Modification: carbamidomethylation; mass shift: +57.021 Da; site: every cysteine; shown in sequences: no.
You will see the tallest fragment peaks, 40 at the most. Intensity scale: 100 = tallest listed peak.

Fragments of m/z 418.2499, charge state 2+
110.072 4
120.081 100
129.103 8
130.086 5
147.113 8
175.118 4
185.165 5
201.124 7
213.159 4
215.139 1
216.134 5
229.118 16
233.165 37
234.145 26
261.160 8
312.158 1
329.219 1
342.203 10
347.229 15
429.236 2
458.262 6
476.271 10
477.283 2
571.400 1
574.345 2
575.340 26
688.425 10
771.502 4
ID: FLVELSK, probability 0.99
Formula: C40H66N8O11 | Calculated monoisotopic mass: 834.4851 Da | Precursor mass error: +0.2 ppm | Share of listed intensity explained: 94% | Cleavages seen: 6 of 6 | From protein: T-complex protein 1 subunit delta (LOC101246121, A0A3Q7FU69) | Organism: Solanum lycopersicum | Neutral mass: 834.485 Da
Marked peaks: 120.081 immonium F; 129.103 y1-H2O; 130.086 y1-NH3; 147.113 y1; 185.165 LV-CO internal; 201.124 LS internal; 213.159 LV internal; 216.134 y2-H2O; 229.118 VE internal; 233.165 a2; 234.145 y2; 261.160 b2; 329.219 y3-H2O; 342.203 LVE internal; 347.229 y3; 429.236 VELS internal; 458.262 y4-H2O; 476.271 y4; 575.340 y5; 688.425 y6

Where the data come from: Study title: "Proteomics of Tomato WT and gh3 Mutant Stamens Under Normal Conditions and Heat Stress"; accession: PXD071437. Source organism: Solanum lycopersicum. Sample conditions: strain: Micro-Tom; material: stamens from 10 mm floral buds. Digested with trypsin. Data acquired on Q Exactive.